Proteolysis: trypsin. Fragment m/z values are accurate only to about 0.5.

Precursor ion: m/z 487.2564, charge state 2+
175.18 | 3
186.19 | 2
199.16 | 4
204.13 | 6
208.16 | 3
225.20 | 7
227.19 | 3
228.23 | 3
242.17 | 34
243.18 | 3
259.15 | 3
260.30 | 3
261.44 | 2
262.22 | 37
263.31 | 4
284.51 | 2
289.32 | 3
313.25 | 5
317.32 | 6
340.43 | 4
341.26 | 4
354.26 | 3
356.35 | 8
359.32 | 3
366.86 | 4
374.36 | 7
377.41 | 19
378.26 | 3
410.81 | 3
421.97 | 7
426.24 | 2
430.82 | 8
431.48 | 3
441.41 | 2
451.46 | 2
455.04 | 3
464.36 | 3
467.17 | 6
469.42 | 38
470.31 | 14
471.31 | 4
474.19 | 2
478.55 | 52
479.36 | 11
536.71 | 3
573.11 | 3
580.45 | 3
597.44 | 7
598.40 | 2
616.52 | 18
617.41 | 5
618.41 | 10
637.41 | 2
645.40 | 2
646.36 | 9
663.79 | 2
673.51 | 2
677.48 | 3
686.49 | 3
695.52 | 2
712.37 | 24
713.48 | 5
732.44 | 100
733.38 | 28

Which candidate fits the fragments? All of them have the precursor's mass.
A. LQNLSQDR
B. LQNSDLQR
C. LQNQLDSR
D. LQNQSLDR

Final answer: C, LQNQLDSR. The matched b and y ions number 8 for A, 7 for B, 11 for C and 7 for D.

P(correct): 98%
Peak labels:
ion	m/z
y6	732.44
prec-H2O^2	478.55
y2	262.22
b2	242.17
y6 isotope	733.38
b6	712.37
y3	377.41
y5	618.41
y7^2	430.82
b3	356.35
b5	597.44
b2-NH3	225.20
b6 isotope	713.48
y1	175.18
y3 isotope	378.26
b5-NH3	580.45
b5 isotope	598.40